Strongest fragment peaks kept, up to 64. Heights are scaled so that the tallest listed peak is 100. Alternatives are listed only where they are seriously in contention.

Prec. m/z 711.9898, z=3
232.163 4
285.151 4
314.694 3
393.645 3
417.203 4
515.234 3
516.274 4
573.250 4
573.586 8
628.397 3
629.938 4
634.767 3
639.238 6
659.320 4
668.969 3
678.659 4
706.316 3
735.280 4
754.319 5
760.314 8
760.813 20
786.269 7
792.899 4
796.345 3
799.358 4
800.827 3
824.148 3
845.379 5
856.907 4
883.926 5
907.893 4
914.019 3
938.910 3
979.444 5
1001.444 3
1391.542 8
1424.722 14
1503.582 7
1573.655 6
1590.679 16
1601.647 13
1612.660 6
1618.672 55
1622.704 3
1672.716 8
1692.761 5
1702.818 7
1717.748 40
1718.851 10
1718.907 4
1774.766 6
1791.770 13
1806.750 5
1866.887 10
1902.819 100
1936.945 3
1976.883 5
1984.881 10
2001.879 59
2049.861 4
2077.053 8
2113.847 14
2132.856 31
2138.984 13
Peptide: NHEEEM(+15.99)KEFSNQVVGQVN 99%
Calculated mass: 2132.9433 Da | Mass error: +2.0 ppm | Species: Homo sapiens | Measured neutral mass: 2132.948 Da | Cleavage: one end was not made by the enzyme
Peak identities:
b6^2+: 393.645
y4: 417.203
y5: 516.274
b5: 639.238
p-NH3^3+: 706.316
b12^2+: 760.314
b6: 786.269
b13-H2O^2+: 800.827
b17^2+: 1001.444
b11: 1391.542
a13: 1590.679
b13-NH3: 1601.647
b13: 1618.672
b14: 1717.748
b15: 1774.766
b16: 1902.819
b17-NH3: 1984.881
b17: 2001.879

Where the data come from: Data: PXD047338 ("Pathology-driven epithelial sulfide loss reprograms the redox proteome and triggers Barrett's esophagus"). This sample is of Homo sapiens origin. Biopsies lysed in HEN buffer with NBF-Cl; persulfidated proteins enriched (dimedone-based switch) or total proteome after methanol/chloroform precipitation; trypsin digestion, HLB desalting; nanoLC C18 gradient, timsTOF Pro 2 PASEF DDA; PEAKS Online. Enzyme: trypsin. The data come from timsTOF Pro 2.